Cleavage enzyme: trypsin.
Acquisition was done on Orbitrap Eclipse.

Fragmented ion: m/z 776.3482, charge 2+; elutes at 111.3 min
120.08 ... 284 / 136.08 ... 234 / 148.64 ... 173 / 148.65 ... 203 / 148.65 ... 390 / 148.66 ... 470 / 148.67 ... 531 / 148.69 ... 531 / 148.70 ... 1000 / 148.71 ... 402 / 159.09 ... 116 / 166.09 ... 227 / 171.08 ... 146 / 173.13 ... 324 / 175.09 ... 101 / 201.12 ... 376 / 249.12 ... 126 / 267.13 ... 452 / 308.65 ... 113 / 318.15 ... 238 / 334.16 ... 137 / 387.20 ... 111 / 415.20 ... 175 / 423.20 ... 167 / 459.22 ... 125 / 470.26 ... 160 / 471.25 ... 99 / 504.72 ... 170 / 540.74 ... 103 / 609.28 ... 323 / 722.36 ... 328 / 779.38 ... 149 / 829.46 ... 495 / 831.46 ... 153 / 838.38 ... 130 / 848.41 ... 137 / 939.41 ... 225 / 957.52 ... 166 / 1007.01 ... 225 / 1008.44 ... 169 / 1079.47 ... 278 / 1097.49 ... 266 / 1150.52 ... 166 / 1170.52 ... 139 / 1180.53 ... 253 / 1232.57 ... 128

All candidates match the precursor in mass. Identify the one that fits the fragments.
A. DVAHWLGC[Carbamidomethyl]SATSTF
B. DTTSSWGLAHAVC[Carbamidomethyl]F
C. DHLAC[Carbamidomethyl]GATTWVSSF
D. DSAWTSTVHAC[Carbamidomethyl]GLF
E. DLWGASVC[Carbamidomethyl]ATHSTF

A fits best. b and y ions matched to peaks: 8 for A, 1 for B, 1 for C, 1 for D and 4 for E.

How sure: firm
Explained peaks:
| m/z | ion |
|---|---|
| 120.08 | F immonium |
| 159.09 | W immonium |
| 166.09 | y1 |
| 249.12 | y2-H2O |
| 267.13 | y2 |
| 423.20 | b4 |
| 504.72 | b9-H2O++ |
| 609.28 | b5 |
| 722.36 | b6 |
| 779.38 | b7 |
| 939.41 | b8 |
| 1008.44 | b9-H2O |
| 1079.47 | b10-H2O |
| 1097.49 | b10 |
| 1180.53 | b11-H2O |